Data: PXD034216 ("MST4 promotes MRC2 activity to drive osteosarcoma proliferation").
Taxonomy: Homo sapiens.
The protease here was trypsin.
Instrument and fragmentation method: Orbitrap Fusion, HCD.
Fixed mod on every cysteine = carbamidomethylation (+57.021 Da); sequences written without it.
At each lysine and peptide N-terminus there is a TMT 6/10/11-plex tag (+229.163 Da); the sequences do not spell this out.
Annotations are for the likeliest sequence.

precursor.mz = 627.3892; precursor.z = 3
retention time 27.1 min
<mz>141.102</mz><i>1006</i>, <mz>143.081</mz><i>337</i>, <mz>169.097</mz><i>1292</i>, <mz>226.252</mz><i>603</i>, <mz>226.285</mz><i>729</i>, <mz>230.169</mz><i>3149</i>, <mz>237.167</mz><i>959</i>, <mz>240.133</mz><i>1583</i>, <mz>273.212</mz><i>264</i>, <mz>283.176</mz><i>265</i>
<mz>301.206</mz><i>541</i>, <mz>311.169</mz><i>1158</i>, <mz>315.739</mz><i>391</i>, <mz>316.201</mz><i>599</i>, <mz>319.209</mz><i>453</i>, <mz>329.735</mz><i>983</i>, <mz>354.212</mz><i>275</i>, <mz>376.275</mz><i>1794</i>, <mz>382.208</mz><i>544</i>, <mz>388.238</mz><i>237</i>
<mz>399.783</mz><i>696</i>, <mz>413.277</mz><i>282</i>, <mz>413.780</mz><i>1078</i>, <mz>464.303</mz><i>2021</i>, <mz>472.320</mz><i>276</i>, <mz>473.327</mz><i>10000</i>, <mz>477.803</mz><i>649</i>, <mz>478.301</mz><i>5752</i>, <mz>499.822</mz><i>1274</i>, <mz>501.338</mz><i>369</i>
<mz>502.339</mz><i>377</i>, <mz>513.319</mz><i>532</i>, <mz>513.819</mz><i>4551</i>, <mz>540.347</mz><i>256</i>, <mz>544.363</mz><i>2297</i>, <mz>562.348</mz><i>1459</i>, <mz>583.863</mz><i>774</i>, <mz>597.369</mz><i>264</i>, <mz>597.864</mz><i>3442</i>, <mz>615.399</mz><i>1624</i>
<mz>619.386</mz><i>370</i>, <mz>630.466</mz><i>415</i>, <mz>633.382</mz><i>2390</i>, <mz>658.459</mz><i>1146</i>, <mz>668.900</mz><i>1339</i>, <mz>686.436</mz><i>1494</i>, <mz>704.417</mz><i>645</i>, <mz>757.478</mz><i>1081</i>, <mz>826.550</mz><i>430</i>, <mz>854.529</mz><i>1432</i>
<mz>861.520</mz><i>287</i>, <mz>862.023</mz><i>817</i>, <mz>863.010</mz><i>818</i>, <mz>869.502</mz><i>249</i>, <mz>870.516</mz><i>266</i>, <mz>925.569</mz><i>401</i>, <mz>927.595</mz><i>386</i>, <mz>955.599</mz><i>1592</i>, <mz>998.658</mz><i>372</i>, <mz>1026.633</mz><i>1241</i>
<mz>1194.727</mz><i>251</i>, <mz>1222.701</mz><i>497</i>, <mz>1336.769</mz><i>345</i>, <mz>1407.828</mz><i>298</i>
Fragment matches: 376.28 -> y1 +K, 473.33 -> y2 +P, 237.17 -> y2++, 544.36 -> y3 +A, 615.40 -> y4 +A, 686.44 -> y5 +A, 757.48 -> y6 +A, 854.53 -> y7 +P, 925.57 -> y8 +A, 1222.70 -> y11 +PAE, 301.21 -> b1 +A, 658.46 -> b2 +K, 329.74 -> b2++, 826.55 -> b4 +PA, 413.78 -> b4++, 955.60 -> b5 +E, 478.30 -> b5++, 1026.63 -> b6 +A, 513.82 -> b6++, 562.35 -> b7++ +P, 1194.73 -> b8 +A, 597.86 -> b8++, 633.38 -> b9++ +A, 668.90 -> b10++ +A, 1407.83 -> b11 +A, 704.42 -> b11++, 273.21 -> a1, 630.47 -> a2, 927.60 -> a5, 141.10 -> internal PA-CO, 143.08 -> internal AA, 169.10 -> internal PA, 240.13 -> internal APA, 311.17 -> internal APAA, 382.21 -> internal PAAAA, 230.17 -> intact tag
Peptide call: AKPAEAPAAAAPK
Match probability: 0.99
Other possibilities: none
Modifications: only the fixed ones; Chemical formula: C77[13C]12H149N18[15N]3O22; Precursor mass error: -2.2 ppm; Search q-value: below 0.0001; From protein: Dihydrolipoyllysine-residue succinyltransferase component of 2-oxoglutarate dehydrogenase complex, mitochondrial (DLST, P36957); Residues whose order the peaks leave open: P3-A4